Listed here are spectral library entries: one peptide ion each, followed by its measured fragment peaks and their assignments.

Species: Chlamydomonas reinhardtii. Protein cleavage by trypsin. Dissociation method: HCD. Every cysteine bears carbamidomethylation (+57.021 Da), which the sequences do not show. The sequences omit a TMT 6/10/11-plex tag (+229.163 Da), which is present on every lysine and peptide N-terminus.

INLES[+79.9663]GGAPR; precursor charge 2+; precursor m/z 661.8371
m/z: 110.071; Int: 13
m/z: 112.086; Int: 3 (immonium R-NH3)
m/z: 115.086; Int: 4
m/z: 117.846; Int: 2
m/z: 120.080; Int: 2
m/z: 139.085; Int: 2
m/z: 140.081; Int: 3
m/z: 158.092; Int: 7 (y1-NH3+)
m/z: 169.096; Int: 3 (int AP)
m/z: 175.118; Int: 16 (y1+)
m/z: 175.155; Int: 2
m/z: 186.152; Int: 2
m/z: 212.138; Int: 3
m/z: 230.169; Int: 47 (cleaved tag)
m/z: 244.158; Int: 2
m/z: 248.179; Int: 14
m/z: 254.160; Int: 2 (y2-H2O+)
m/z: 255.144; Int: 17 (y2-NH3+)
m/z: 272.170; Int: 12 (y2+)
m/z: 314.183; Int: 2
m/z: 315.257; Int: 6 (a1+)
m/z: 329.237; Int: 3
m/z: 343.252; Int: 4 (b1+)
m/z: 371.082; Int: 2
m/z: 376.273; Int: 9
m/z: 413.707; Int: 3
m/z: 433.294; Int: 2
m/z: 441.744; Int: 2
m/z: 455.226; Int: 3
m/z: 457.248; Int: 2 (y5+)
m/z: 457.295; Int: 6 (b2+)
m/z: 477.320; Int: 2
m/z: 497.195; Int: 2
m/z: 526.271; Int: 3 (y6-H3PO4+)
m/z: 546.313; Int: 2
m/z: 570.379; Int: 6 (b3+)
m/z: 597.841; Int: 4
m/z: 603.841; Int: 3
m/z: 604.330; Int: 3
m/z: 612.846; Int: 100 (precursor-H3PO4++)
m/z: 621.850; Int: 20
m/z: 624.388; Int: 7
m/z: 655.311; Int: 4 (y7-H3PO4+)
m/z: 699.422; Int: 3 (b4+)
m/z: 865.408; Int: 2
m/z: 882.434; Int: 8 (y9-H3PO4+)
m/z: 882.495; Int: 3
m/z: 905.435; Int: 2 (b6-H2O+)
m/z: 925.525; Int: 9
m/z: 953.520; Int: 10 (b8-H3PO4+)
m/z: 955.401; Int: 3
m/z: 955.540; Int: 3
m/z: 955.640; Int: 3
m/z: 955.726; Int: 4
m/z: 958.519; Int: 2
m/z: 971.530; Int: 2
m/z: 980.456; Int: 2 (b7+)
m/z: 995.521; Int: 6
m/z: 1001.981; Int: 2
m/z: 1050.545; Int: 2
m/z: 1066.557; Int: 11
m/z: 1067.560; Int: 17
m/z: 1069.566; Int: 13
m/z: 1085.563; Int: 2
Confidence in the match: 99%